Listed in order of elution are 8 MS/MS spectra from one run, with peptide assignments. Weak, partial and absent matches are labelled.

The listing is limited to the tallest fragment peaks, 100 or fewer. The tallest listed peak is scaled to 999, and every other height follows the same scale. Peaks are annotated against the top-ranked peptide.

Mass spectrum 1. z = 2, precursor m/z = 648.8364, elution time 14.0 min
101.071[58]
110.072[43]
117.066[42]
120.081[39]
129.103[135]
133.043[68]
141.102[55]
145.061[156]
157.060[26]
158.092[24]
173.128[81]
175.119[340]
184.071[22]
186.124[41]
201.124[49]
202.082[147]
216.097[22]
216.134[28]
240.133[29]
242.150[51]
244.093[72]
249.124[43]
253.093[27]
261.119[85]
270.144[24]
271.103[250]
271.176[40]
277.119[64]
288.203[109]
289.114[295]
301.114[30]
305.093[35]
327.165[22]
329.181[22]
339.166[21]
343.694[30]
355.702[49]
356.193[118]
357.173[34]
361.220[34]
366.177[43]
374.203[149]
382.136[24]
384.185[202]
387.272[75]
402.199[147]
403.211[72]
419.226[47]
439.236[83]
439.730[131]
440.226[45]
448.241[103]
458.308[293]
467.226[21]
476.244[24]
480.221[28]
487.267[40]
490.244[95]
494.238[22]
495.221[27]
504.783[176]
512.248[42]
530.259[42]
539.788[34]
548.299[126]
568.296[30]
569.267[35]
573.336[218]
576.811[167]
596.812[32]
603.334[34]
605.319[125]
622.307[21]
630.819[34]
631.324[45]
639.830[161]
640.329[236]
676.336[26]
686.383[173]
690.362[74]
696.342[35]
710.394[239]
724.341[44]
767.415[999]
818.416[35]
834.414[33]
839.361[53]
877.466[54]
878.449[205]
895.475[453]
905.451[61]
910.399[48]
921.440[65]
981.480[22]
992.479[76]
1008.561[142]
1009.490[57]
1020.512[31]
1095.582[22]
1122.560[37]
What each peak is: immonium Q = 101.071; immonium H = 110.072; a2 = 117.066; b2 = 145.061; y1-NH3 = 158.092; internal-SL-CO = 173.128; y1 = 175.119; b3-H2O = 184.071; internal-SL = 201.124; b3 = 202.082; internal-LQ = 242.150; internal-HD = 253.093; a4 = 261.119; b4-H2O = 271.103; y2-NH3 = 271.176; y2 = 288.203; b4 = 289.114; internal-SLQ = 329.181; y6++ = 355.702; a5 = 374.203; b5-H2O = 384.185; y3 = 387.272; b5 = 402.199; y8-H2O++ = 439.236; y8-NH3++ = 439.730; y8++ = 448.241; y4 = 458.308; y9++ = 504.783; b6-H2O = 512.248; b6 = 530.259; y10-NH3++ = 539.788; y10++ = 548.299; y11-NH3++ = 568.296; b7-H2O = 569.267; y5 = 573.336; y11++ = 576.811; y12-NH3++ = 596.812; y12++ = 605.319; precursor-H2O++ = 639.830; precursor-NH3++ = 640.329; a8 = 696.342; y6 = 710.394; b8 = 724.341; y7 = 767.415; b9 = 839.361; y8-H2O = 877.466; y8-NH3 = 878.449; y8 = 895.475; b10 = 910.399; y9 = 1008.561; y10 = 1095.582; b12 = 1122.560
Putative IDs: {"SGGSLQGHDAVLR": 0.99}
Modified residues: none; From protein: Neuroguidin (NGDN, Q8NEJ9)

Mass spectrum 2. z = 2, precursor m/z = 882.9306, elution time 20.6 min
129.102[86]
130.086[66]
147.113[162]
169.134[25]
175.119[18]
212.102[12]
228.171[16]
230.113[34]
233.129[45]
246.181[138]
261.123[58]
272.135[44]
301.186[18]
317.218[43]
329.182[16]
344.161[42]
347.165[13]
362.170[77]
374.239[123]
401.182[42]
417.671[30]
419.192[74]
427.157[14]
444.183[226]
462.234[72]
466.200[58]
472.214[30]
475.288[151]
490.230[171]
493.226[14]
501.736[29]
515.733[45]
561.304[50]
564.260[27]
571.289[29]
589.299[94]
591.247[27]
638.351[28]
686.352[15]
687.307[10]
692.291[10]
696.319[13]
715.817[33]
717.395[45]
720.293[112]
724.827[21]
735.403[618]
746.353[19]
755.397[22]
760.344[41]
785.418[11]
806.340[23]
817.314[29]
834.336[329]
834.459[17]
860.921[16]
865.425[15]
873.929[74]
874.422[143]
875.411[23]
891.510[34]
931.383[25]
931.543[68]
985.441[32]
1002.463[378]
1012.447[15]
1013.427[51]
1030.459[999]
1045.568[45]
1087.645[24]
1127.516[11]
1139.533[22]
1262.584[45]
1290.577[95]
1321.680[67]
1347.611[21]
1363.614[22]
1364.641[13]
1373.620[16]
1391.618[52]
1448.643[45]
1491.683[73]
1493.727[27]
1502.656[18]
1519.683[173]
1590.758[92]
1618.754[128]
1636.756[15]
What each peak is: y1-H2O = 129.102; y1-NH3 = 130.086; y1 = 147.113; internal-NP = 212.102; y2-H2O = 228.171; internal-TGA = 230.113; internal-PY-CO = 233.129; y2 = 246.181; internal-PY = 261.123; b2 = 272.135; y3 = 317.218; internal-TGAV = 329.182; internal-PYT-H2O = 344.161; internal-PYT = 362.170; y4 = 374.239; internal-PYTG = 419.192; b4-NH3 = 427.157; b4 = 444.183; b8++ = 466.200; y5 = 475.288; internal-PYTGA = 490.230; b9++ = 515.733; b10++ = 564.260; internal-PYTGAV = 589.299; b5 = 591.247; y6 = 638.351; b12-H2O++ = 687.307; b12++ = 696.319; b13-H2O++ = 715.817; y7-H2O = 717.395; b6 = 720.293; b13++ = 724.827; y7 = 735.403; b14++ = 760.344; a7 = 806.340; b7-NH3 = 817.314; b7 = 834.336; precursor-H2O++ = 873.929; precursor-NH3++ = 874.422; b8 = 931.383; a9 = 1002.463; b9-H2O = 1012.447; b9-NH3 = 1013.427; b9 = 1030.459; y10 = 1045.568; b10 = 1127.516; a11 = 1262.584; b11 = 1290.577; y12 = 1321.680; b12-H2O = 1373.620; b12 = 1391.618; b13 = 1448.643; a14 = 1491.683; y14 = 1493.727; b14-NH3 = 1502.656; b14 = 1519.683; a15 = 1590.758; b15 = 1618.754
Putative IDs: {"RDGDFENPVPYTGAVK": 0.99}
Modified residues: none; From protein: Endoplasmic reticulum resident protein 29 (ERP29, P30040)

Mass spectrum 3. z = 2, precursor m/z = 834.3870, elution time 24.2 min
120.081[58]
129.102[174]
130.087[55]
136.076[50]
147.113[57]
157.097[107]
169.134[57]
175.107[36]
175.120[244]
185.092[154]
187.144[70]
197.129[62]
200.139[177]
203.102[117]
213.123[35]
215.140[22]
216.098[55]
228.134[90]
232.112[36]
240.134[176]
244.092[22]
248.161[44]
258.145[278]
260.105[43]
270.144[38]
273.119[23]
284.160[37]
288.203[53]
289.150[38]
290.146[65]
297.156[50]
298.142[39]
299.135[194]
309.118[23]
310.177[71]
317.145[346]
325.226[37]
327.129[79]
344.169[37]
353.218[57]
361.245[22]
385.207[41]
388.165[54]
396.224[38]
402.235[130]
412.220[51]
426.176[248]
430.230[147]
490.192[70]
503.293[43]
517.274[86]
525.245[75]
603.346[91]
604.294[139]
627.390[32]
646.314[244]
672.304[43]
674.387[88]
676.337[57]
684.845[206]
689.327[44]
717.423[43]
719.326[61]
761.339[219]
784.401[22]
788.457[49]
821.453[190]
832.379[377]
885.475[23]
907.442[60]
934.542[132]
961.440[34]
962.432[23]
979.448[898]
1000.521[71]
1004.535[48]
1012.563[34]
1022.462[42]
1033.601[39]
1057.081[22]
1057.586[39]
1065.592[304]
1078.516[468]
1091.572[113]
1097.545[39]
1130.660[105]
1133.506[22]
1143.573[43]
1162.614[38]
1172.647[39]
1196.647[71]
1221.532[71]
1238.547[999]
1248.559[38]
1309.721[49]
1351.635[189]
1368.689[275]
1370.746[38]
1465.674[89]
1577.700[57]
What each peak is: immonium F = 120.081; a2 = 175.107; y1 = 175.120; b2-H2O = 185.092; internal-NI-CO = 200.139; b2 = 203.102; internal-TN = 216.098; internal-NI = 228.134; internal-C(cam)V-CO = 232.112; internal-C(cam)V = 260.105; y2-NH3 = 273.119; a3 = 289.150; y2 = 290.146; b3-H2O = 299.135; b3 = 317.145; internal-NIC(cam) = 388.165; a4 = 402.235; b4-H2O = 412.220; b4 = 430.230; y4 = 517.274; y5 = 646.314; b6-NH3 = 672.304; b6 = 689.327; y6 = 761.339; y7 = 832.379; b8 = 907.442; y8-H2O = 961.440; y8 = 979.448; b9 = 1022.462; y9 = 1078.516; y10 = 1238.547; y11 = 1351.635; y12 = 1465.674
Putative IDs: {"TTNIC(cam)VFADEQVDR": 0.99}
Modified residues: carbamidomethylation on C5; From protein: Trans-3-hydroxy-L-proline dehydratase (L3HYPDH, Q96EM0)

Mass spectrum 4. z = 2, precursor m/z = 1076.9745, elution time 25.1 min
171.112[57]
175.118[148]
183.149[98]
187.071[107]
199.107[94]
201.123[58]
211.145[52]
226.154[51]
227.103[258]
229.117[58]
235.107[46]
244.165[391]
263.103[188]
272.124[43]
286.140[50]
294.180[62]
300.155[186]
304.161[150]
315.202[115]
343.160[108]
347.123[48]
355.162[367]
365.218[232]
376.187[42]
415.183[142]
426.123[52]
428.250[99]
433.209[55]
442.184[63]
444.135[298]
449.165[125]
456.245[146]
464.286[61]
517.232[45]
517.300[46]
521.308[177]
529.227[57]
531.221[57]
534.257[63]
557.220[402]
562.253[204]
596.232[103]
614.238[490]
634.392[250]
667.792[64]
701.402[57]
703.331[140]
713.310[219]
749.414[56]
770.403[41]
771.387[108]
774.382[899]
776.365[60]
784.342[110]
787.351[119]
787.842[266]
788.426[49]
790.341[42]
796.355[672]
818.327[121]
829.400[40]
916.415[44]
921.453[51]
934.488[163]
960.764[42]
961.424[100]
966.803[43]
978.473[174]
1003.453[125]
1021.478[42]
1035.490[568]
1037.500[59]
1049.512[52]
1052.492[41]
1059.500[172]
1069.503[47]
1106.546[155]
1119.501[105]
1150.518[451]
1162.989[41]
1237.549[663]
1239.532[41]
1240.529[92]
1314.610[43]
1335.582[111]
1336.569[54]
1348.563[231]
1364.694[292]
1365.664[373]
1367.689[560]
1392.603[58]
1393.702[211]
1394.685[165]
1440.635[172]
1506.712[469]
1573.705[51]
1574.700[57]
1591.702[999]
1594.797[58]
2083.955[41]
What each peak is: y2-H2O = 226.154; a2 = 235.107; y2 = 244.165; b2 = 263.103; internal-DLG = 286.140; internal-LGE = 300.155; y3 = 315.202; internal-PEQ = 355.162; b3 = 376.187; internal-DLGE = 415.183; b4 = 433.209; y5 = 517.300; internal-PC(cam)TTA = 531.221; a5 = 534.257; internal-PEQSN(deam) = 557.220; b5 = 562.253; internal-PEQSN(deam)G = 614.238; y7 = 774.382; y15-H2O++ = 787.351; y15-NH3++ = 787.842; y15++ = 796.355; b8 = 916.415; y8 = 921.453; y9 = 978.473; y10 = 1035.490; y11 = 1150.518; y12 = 1237.549; y15-H2O = 1573.705; y15-H2O isotope = 1574.700; y15 = 1591.702
Putative IDs: {"FDLGEPEQSN(deam)GGFPC(cam)TTAPK": 0.99}
Modified residues: deamidation on N10 and carbamidomethylation on C15; From protein: Endophilin-A2 (SH3GL1, Q99961)

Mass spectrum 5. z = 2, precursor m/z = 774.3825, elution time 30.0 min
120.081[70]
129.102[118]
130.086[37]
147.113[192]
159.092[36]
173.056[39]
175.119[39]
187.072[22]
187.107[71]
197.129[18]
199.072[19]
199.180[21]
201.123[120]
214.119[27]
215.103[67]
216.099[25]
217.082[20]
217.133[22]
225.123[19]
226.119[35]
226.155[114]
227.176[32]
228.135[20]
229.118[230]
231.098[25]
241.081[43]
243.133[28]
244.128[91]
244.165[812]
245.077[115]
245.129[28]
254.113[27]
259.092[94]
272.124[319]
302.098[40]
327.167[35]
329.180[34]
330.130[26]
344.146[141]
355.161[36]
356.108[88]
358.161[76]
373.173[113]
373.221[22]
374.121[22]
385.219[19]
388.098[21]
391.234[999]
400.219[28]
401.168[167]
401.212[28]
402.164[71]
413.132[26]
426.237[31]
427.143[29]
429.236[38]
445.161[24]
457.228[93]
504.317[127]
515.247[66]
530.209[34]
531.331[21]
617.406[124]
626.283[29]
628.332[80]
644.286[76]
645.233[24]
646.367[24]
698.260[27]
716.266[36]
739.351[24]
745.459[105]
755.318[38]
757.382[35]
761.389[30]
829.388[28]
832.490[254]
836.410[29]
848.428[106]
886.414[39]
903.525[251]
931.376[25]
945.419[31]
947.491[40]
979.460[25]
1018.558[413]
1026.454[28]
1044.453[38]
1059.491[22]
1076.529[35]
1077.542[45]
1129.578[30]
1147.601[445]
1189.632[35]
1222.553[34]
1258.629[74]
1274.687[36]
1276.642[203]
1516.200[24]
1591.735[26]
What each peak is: immonium F = 120.081; y1-H2O = 129.102; y1-NH3 = 130.086; y1 = 147.113; b2 = 173.056; internal-DA = 187.072; internal-DV-CO = 187.107; internal-LI-CO = 199.180; internal-VE-CO = 201.123; internal-DV = 215.103; internal-SQ = 216.099; internal-FP-CO = 217.133; y2-H2O = 226.155; internal-LI = 227.176; internal-VE = 229.118; internal-EE-CO = 231.098; internal-EE-H2O = 241.081; a3 = 244.128; y2 = 244.165; internal-FP = 245.129; b3-H2O = 254.113; internal-EE = 259.092; b3 = 272.124; internal-SQL = 329.180; internal-DVE = 344.146; internal-EED-H2O = 356.108; a4 = 373.173; y3-H2O = 373.221; internal-EED = 374.121; y3 = 391.234; internal-ASQL = 400.219; b4 = 401.168; internal-DASQ = 402.164; y4 = 504.317; b5 = 530.209; y5 = 617.406; b6 = 645.233; b7-H2O = 698.260; b7 = 716.266; y6 = 745.459; y7 = 832.490; y8 = 903.525; y9 = 1018.558; b10 = 1044.453; y10-H2O = 1129.578; y10 = 1147.601; y11-H2O = 1258.629; y11 = 1276.642
Putative IDs: {"GDVEEDASQLIFPK": 0.99}
Modified residues: none; From protein: DNA-directed RNA polymerase II subunit RPB4 (POLR2D, O15514)
Probably co-isolated: DEILEVSDGIMVAR, 2+, precursor 773.90. Ions: y1 = 175.119; b2 = 245.077; b3 = 358.161; y6 = 646.367; y8 = 848.428; y9 = 947.491

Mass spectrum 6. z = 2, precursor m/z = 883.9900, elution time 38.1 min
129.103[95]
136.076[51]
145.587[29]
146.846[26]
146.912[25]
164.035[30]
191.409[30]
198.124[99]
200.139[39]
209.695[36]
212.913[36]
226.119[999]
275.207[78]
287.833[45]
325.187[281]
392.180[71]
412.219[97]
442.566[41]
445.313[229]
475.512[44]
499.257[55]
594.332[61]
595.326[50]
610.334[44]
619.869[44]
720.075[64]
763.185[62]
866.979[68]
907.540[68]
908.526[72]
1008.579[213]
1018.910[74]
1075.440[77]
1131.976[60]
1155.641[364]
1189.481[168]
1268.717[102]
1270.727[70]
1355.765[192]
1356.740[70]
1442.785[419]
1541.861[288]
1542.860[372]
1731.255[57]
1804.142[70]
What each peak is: y1-H2O = 129.103; a2 = 198.124; b2 = 226.119; y2 = 275.207; b3 = 325.187; b4 = 412.219; y4 = 445.313; b5 = 499.257; b6-H2O = 594.332; y9 = 1008.579; y10 = 1155.641; y11 = 1268.717; y12 = 1355.765; y13 = 1442.785; y14 = 1541.861; y14 isotope = 1542.860
Putative IDs: {"PQVSSIFTSFLDGLKK": 0.99}
Modified residues: none; From protein: Alkyldihydroxyacetonephosphate synthase, peroxisomal (AGPS, O00116)

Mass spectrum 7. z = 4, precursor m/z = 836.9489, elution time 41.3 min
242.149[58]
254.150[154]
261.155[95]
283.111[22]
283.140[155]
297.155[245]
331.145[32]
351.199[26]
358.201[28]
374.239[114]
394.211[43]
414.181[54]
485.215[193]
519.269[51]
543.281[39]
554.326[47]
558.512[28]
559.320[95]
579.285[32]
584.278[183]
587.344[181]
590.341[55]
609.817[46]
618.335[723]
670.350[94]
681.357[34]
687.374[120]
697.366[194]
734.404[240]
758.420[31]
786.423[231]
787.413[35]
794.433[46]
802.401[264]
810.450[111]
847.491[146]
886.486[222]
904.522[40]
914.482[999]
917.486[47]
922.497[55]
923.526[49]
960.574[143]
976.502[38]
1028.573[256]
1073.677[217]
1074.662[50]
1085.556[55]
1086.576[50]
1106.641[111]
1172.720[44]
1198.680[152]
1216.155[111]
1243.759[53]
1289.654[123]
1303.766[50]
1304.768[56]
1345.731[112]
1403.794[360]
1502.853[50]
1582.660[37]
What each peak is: internal-LQ = 242.149; y2 = 261.155; internal-QPG = 283.140; internal-PAQ = 297.155; b6++ = 358.201; y3 = 374.239; internal-PAQP = 394.211; b4 = 519.269; y5 = 559.320; internal-PAQPGQ = 579.285; a5 = 590.341; b5 = 618.335; y6-NH3 = 670.350; y6 = 687.374; b6-H2O = 697.366; b7 = 786.423; y7 = 802.401; a8 = 886.486; b8 = 914.482; y9 = 1028.573; y11 = 1198.680; y12 = 1345.731
Putative IDs: {"RFQSVPAQPGQTSPLLQYFGILLDQGQLNK selected as M+1": 0.75, "RFQSVPAQPGQTSPLLQ(deam)YFGILLDQGQLNK": 0.10, "RFQSVPAQPGQ(deam)TSPLLQYFGILLDQGQLNK": 0.05}
From protein: Clathrin heavy chain 1 (CLTC, Q00610)

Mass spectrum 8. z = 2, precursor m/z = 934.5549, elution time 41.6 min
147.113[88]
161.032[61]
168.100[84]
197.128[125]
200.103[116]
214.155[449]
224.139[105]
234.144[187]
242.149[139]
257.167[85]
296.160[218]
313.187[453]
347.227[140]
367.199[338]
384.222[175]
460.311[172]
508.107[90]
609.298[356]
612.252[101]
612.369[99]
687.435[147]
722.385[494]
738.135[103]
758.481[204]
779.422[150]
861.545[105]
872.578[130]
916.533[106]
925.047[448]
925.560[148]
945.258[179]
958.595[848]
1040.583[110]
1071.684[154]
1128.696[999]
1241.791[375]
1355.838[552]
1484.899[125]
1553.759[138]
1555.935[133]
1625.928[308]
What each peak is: y1 = 147.113; internal-AQ = 200.103; a2 = 214.155; b2-H2O = 224.139; y2 = 234.144; b2 = 242.149; b3-NH3 = 296.160; b3 = 313.187; y3 = 347.227; b4-NH3 = 367.199; b4 = 384.222; y4 = 460.311; b6-NH3 = 609.298; y6 = 687.435; b7-NH3 = 722.385; y7 = 758.481; precursor-H2O++ = 925.047; y9 = 958.595; y10 = 1071.684; y11 = 1128.696; y12 = 1241.791; y13 = 1355.838; y16 = 1625.928
Putative IDs: {"QLAAQNLGISLANLLLSK selected as M+1": 0.90}
Modified residues: none; From protein: Porphobilinogen deaminase (HMBS, P08397)

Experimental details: Sample organism: Homo sapiens. These are HCD spectra.